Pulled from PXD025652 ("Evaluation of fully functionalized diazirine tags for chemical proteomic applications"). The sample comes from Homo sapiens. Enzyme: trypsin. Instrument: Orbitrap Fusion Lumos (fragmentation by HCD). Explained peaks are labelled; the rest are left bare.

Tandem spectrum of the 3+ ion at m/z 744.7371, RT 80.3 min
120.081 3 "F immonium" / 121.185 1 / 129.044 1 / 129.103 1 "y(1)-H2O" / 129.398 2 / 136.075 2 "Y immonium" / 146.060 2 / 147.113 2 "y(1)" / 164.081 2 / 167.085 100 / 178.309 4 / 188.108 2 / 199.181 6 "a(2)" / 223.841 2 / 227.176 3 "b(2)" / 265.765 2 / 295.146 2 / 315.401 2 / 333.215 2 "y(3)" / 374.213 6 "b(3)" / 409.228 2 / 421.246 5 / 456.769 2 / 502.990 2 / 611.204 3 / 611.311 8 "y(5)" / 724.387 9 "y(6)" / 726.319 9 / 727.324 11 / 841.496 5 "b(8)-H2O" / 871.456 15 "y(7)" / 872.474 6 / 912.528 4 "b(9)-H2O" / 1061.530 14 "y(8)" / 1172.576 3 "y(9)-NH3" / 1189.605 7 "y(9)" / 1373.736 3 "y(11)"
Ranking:
* IIM[+15.9949]IGTLTALQW[+3.9949]FIYDSVK (high)
Mods: oxidation on M3 and oxidation to kynurenine on W12; Monoisotopic mass: 2231.1912 Da; Intensity explained: 36%; Bond coverage: 10 of 18; Measured neutral mass: 2231.189 Da